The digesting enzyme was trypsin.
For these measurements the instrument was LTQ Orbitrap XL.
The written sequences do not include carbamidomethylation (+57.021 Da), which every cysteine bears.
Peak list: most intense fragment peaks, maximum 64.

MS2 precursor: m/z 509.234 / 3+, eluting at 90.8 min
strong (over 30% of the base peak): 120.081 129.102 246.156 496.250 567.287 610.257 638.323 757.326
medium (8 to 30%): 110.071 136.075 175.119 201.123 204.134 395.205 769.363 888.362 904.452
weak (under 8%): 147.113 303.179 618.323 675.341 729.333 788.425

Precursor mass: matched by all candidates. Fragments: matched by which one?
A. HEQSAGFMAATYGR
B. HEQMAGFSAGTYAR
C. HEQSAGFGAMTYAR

Choice A, HEQSAGFMAATYGR.

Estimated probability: 99%
Fragment ions: Imm-H = 110.07, Imm-F = 120.08, Imm-Y = 136.08, y1 = 175.12, y3 = 395.21, y4 = 496.25, y5 = 567.29, b6 = 610.26, y6 = 638.32, a7 = 729.33, b7 = 757.33, y7 = 769.36, b8 = 888.36